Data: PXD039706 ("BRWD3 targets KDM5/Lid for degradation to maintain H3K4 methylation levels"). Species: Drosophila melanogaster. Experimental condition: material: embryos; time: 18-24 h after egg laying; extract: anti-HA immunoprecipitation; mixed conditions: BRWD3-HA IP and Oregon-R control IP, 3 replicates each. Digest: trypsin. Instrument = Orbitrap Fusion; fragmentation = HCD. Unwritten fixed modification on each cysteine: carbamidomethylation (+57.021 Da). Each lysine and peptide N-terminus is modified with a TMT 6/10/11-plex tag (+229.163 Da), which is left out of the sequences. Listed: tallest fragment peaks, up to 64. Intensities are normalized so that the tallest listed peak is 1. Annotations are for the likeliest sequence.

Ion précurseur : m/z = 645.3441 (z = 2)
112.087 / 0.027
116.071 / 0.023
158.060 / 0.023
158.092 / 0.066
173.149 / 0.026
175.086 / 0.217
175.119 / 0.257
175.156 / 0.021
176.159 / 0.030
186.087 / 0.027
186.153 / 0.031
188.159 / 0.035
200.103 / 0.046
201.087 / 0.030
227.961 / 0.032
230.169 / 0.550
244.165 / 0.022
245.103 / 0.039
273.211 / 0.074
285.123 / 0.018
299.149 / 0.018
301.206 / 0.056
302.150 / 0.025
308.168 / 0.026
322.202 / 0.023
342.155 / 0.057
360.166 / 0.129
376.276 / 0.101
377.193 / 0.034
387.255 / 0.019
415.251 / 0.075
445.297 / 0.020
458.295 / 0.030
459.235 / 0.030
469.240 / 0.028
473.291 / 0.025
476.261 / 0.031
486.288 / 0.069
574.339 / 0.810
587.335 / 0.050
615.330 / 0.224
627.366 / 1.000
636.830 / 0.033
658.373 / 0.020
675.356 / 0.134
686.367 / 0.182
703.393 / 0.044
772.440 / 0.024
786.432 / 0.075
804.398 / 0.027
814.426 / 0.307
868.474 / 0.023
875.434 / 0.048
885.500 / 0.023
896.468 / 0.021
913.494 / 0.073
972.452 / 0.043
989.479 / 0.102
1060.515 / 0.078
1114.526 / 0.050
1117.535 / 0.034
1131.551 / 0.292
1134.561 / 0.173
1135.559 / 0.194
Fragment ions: immonium R-NH3 = 112.087 | y1-NH3 = 158.092 | y1 = 175.119 | tag ion = 230.169 | a1 = 273.211 | b1 = 301.206 | y2-NH3 = 360.166 | y2 = 377.193 | a2 = 387.255 | b2 = 415.251 | a3 = 458.295 | y3-NH3 = 459.235 | y3 = 476.261 | b3 = 486.288 | a4 = 587.335 | b4 = 615.330 | prec-NH3²⁺ = 636.830 | a5 = 658.373 | y5 = 675.356 | b5 = 686.367 | a6 = 786.432 | y6 = 804.398 | b6 = 814.426 | y7 = 875.434 | a7 = 885.500 | b7-NH3 = 896.468 | b7 = 913.494 | y8-NH3 = 972.452 | y8 = 989.479
Proposed sequence: ANAEAQVW[Oxidation]R (90%)
Molecular formula: C53[13C]4H89N16[15N]O17 | Theoretical neutral mass: 1288.6727 Da | Matched intensity: 43% | Cleavages seen: 8 of 8 | Precursor neutral mass: 1288.674 Da | Stretches of unproven order: none